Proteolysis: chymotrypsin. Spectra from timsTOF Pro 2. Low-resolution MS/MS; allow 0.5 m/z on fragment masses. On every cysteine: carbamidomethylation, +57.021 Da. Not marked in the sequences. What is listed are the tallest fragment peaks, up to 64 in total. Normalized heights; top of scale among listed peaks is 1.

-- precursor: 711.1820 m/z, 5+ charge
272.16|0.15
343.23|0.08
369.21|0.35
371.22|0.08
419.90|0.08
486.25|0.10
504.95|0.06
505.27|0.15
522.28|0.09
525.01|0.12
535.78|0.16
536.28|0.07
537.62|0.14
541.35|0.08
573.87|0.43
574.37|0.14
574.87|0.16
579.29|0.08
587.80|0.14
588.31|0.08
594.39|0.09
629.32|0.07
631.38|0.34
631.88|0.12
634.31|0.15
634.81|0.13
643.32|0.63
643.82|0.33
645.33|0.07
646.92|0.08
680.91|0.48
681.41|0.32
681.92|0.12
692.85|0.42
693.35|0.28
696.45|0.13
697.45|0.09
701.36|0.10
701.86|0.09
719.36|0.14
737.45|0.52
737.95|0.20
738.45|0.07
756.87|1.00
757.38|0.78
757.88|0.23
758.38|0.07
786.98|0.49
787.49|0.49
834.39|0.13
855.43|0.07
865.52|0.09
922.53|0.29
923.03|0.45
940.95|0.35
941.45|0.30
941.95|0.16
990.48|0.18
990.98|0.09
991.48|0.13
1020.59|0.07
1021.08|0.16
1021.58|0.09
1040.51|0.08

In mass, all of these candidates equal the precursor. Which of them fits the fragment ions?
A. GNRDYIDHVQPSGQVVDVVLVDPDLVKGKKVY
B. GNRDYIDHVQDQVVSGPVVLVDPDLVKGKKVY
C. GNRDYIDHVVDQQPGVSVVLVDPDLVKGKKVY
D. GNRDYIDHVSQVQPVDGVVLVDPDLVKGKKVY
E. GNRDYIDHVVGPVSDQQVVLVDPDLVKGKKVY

Result: D, GNRDYIDHVSQVQPVDGVVLVDPDLVKGKKVY.

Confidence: near certain, 99%
Peak identities:
  486.25 b8 2+
  535.78 b9 2+
  573.87 y10 2+
  579.29 b10 2+
  588.31 b5-H2O
  594.39 y5
  631.38 y11 2+
  643.32 b11 2+
  680.91 y19 3+ or y12 2+
  692.85 b12 2+
  701.36 b6-H2O
  719.36 b6
  737.45 y13 2+
  756.87 b13 2+ or y21 3+
  786.98 y14 2+
  834.39 b7
  922.53 y17 2+
  940.95 b17 2+
  990.48 b18 2+
  1021.08 y19 2+
  1040.51 b19 2+